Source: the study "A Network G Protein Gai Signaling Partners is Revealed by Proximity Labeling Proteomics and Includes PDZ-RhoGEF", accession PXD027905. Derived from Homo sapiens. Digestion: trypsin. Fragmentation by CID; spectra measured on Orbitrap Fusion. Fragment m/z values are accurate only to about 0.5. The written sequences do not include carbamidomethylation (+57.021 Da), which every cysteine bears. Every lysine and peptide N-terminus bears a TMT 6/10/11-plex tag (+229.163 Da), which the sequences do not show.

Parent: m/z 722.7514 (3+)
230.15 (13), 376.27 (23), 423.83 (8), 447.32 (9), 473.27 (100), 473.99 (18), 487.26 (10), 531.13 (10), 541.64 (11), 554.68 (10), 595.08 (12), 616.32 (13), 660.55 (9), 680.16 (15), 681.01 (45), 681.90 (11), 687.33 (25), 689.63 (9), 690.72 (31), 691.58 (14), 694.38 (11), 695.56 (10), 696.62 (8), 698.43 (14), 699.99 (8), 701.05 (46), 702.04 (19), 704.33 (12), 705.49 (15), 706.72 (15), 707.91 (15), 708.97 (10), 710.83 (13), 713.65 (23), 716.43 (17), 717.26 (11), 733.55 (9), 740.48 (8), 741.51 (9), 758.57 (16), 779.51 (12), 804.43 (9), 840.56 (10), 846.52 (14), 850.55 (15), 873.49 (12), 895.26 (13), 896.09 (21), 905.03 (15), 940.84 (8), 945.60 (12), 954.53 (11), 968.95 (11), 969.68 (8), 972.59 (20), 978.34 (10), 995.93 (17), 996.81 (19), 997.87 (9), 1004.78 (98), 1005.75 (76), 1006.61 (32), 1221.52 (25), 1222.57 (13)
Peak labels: y1 +K = 376.27, y2 +K = 733.55, y3 +L = 846.52, y3++ = 423.83, y4 +V = 945.60, y4++ = 473.27, y6++ +QD = 595.08, y8++ +AQ = 694.38, y10++ +EY = 840.56, y11++ +E = 905.03, y12++ +A = 940.84, b3 +GAE = 487.26, b4 +E = 616.32, b5 +Y = 779.51, b6 +A = 850.55, b7 +Q = 978.34, b9 +QD = 1221.52, b12++ or y11-H2O++ = 896.09, b9 13C = 1222.57
Likeliest peptide: GAEEYAQQDVLKK
Conf.: 0.99
Also possible: none
Modifications: only the fixed ones
Mass error: +1.1 ppm
Intensity explained: 29%
Cleavages seen: 11 of 12
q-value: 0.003
Protein match: 2',3'-cyclic-nucleotide 3'-phosphodiesterase (CNP, P09543)
Protein's organism: Homo sapiens
Order not shown by the fragments: Q8-D9